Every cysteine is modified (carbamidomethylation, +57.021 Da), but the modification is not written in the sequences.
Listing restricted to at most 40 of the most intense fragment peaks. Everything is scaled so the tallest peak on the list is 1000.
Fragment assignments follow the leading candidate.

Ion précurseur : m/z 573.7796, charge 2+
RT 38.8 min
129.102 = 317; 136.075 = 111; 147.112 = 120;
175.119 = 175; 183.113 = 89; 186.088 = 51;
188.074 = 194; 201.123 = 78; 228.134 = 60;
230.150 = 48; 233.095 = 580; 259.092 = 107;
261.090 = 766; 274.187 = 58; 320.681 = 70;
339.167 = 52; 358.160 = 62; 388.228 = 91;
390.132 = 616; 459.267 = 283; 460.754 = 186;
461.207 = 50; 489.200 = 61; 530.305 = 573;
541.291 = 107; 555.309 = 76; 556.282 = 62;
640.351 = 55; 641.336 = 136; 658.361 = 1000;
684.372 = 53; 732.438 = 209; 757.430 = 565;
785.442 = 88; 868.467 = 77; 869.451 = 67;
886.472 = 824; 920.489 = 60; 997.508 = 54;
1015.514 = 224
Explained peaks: {"175.119": "y(1) +R", "274.187": "y(2) +V", "388.228": "y(3) +N", "459.267": "y(4) +A", "530.305": "y(5) +A", "658.361": "y(6) +Q", "757.430": "y(7) +V", "886.472": "y(8) +E", "1015.514": "y(9) +E", "261.090": "b(2) +ME", "390.132": "b(3) +E", "489.200": "b(4) +V", "641.336": "y(6)-NH3", "868.467": "y(8)-H2O", "869.451": "y(8)-NH3", "997.508": "y(9)-H2O", "233.095": "a(2)", "461.207": "a(4)", "186.088": "int. AN", "228.134": "int. VQ", "259.092": "int. EE", "358.160": "int. EEV"}
Ranked matches:
1) MEEVQAANVR (prob. 0.99)
PTMs: none
Molecular formula: C46H79N15O17S
Intensity explained: 77%
Bond coverage: 9 of 9
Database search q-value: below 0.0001
Neutral mass: 1145.545 Da
Order not fixed by the main ion series: none

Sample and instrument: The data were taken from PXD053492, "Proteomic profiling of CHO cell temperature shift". The material is from Cricetulus griseus. Protein digestion was performed with trypsin. Which instrument and fragmentation? Orbitrap Eclipse and HCD.